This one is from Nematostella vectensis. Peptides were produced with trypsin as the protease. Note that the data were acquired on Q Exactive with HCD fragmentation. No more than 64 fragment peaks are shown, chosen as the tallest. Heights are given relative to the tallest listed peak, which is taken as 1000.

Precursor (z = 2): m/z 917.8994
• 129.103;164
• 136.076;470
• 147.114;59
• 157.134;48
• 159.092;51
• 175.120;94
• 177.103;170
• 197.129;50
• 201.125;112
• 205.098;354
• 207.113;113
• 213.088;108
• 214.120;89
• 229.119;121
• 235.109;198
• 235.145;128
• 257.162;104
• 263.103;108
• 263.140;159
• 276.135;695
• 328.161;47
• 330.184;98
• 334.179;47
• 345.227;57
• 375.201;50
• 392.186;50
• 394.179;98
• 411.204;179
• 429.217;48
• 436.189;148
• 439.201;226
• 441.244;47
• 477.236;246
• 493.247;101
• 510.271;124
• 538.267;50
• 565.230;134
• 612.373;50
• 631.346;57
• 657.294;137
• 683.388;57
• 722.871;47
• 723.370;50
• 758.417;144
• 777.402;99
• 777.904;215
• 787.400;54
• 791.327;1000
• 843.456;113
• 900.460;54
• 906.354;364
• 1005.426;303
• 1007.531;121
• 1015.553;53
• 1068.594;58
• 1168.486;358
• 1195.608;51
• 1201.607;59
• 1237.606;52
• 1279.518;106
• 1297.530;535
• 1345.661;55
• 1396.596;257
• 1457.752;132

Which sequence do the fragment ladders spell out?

In neutral form, the 2+ precursor at m/z 917.8994 has a mass of 1833.784 Da.

y ions read from the C-terminal end; the starting point is water plus a proton (19.018):
y1 147.114: +128.096 = K
y3 436.189: +289.075 = perhaps C(+57.02) + E (order unknown)
y4 565.230: +129.041 = E
y6 791.327: +226.097 = perhaps E + P (order unknown)
y7 906.354: +115.027 = D
y8 1005.426: +99.072 = V
y9 1168.486: +163.060 = Y
y10 1297.530: +129.044 = E
y11 1396.596: +99.066 = V
Delta (MH+ - last y): 438.20 = an unread stretch

b series from the N-terminal end, starting value H+ (1.007):
b2 205.098: +204.091 = perhaps F + G (order unknown)
b3 276.135: +71.037 = A
b4 439.201: +163.066 = Y
b5 538.267: +99.066 = V

Result: {204.091}AYVEYVD{226.097}E{289.075}K, incomplete where a mass is shown.

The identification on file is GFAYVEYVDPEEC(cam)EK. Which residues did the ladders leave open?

204.091: GF, 204.090 by calculation
226.097: PE, 226.095 by calculation
289.075: C(cam)E, 289.073 by calculation
The peptide's calculated mass is 1833.777 Da.

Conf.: almost certain, 99%
Peak labels: y1-H2O at 129.10; Imm-Y at 136.08; y1 at 147.11; a2 at 177.10; VE-CO internal at 201.13; b2 at 205.10; AY-CO internal at 207.11; DP internal at 213.09; VE internal at 229.12; AY internal at 235.11; YV-CO internal at 235.15; YV internal at 263.14; b3 at 276.14; AYV internal at 334.18; YVE internal at 392.19; a4 at 411.20; y3 at 436.19; b4 at 439.20; a5 at 510.27; b5 at 538.27; y4 at 565.23; y6 at 791.33; y7 at 906.35; y8 at 1005.43; y9 at 1168.49; y10-H2O at 1279.52; y10 at 1297.53; y11 at 1396.60